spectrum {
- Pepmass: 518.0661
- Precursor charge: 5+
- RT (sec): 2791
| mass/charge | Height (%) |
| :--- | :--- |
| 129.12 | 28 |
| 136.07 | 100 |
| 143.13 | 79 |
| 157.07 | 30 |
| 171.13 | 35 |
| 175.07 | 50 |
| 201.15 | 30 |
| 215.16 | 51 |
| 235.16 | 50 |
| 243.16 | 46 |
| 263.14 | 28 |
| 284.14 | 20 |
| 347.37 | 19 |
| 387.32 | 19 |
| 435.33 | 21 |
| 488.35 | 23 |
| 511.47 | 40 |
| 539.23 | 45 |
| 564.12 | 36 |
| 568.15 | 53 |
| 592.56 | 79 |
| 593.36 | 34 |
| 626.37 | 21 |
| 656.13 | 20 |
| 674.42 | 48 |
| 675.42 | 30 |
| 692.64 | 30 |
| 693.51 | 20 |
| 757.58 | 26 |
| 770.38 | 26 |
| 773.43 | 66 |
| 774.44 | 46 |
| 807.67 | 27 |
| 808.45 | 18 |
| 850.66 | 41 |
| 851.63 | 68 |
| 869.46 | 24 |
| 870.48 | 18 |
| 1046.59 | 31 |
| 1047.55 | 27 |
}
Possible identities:
1) MDPASTLGLSTESIHGYSLSHVKR, strong
Mods: none; Theoretical neutral mass: 2585.2908 Da; Error: +1.3 ppm; Matched intensity: 33%; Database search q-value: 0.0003; Source protein: Neuron navigator 1 (Nav1, Q8CH77); Protein positions: 1471-1494; Protein's organism: Mus musculus; Measured neutral mass: 2585.294 Da
Explained peaks: 136.07 [imm Y] | 592.56 [y10++] | 773.43 [b8] | 175.07 [y1] | 539.23 [y4] | 1046.59 [y9] | 157.07 [y1-H2O] | 692.64 [y12++] | 807.67 [y14++] | 626.37 [y5] | 387.32 [b8++ or a4]

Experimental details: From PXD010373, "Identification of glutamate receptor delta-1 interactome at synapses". This sample is of Mus musculus origin. The study maps proteins that bind the glutamate receptor delta-1 (GluD1) at developing synapses, to explain how it organises inhibitory synapses. GluD1 was immunoprecipitated from synaptic membrane fractions of postnatal day 15 mouse brains in three independent replicates, each compared with a control pull-down using total rabbit IgG. Experimental condition: strain: Swiss; material: brain synaptic membrane fraction; time: postnatal day 15; extract: immunoprecipitation, on-bead tryptic digest. Protein digestion was performed with trypsin. Instrument and fragmentation method: Orbitrap Fusion Lumos, HCD. Low-resolution MS/MS; allow 0.5 m/z on fragment masses.